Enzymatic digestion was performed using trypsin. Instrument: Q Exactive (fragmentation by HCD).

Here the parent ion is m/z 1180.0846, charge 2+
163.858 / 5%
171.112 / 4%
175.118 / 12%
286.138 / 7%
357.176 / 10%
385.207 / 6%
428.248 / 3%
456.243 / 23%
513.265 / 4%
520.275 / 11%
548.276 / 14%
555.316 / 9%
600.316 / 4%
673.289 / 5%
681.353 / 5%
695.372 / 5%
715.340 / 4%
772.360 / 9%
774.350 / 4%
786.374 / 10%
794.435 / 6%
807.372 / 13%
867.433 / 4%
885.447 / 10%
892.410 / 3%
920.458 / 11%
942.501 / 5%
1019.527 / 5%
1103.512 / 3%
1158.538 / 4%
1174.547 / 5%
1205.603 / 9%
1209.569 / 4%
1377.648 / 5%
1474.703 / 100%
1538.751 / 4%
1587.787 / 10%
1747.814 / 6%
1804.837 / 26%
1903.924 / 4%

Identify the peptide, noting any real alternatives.
VAVDAVGC(+57.02)IPGDWVIC(+57.02)VGSSAAR
Confidence in the match: 0.90

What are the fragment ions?
1474.703 y14
1804.837 y17
456.243 b5
548.276 y6
807.372 y8
175.118 y1
920.458 y9
885.447 b9
1587.787 y15
357.176 internal AVDA
555.316 b6
772.360 b8
1205.603 y11
286.138 internal AVD
385.207 b4
1747.814 y16
1019.527 y10
1377.648 y13
171.112 b2
867.433 b9-H2O
428.248 a5

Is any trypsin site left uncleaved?
None present.

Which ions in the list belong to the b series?
b2, b4, b5, b6, b8 and b9.